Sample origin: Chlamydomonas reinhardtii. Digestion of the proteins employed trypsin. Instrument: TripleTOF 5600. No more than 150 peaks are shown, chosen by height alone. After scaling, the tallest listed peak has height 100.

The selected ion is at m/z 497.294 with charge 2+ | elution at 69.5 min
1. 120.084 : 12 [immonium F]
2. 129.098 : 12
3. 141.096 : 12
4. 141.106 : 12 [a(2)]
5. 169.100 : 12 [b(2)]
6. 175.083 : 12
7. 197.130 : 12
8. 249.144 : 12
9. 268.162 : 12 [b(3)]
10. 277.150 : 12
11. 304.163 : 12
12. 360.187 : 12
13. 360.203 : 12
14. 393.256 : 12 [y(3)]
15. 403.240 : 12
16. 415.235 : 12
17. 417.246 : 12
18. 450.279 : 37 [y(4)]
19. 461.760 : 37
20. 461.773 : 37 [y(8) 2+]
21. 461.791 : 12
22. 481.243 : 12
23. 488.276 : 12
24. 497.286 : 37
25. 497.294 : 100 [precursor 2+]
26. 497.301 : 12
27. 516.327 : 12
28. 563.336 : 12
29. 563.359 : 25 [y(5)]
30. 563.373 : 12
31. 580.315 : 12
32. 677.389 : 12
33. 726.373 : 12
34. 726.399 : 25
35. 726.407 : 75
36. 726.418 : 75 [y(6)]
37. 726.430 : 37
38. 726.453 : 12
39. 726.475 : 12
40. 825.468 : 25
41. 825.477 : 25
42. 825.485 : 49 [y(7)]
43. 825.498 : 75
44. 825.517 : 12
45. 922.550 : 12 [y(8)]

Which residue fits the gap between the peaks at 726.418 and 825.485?
Measured gap 99.067 versus residue mass 99.068: a match to valine (V).

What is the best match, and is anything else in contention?
APVYIGFVK, confident

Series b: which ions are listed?
b2 and b3.

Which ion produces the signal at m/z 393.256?
You are looking at y(3) at m/z 393.256, which corresponds to the last 3 residues (FVK), charge 1+.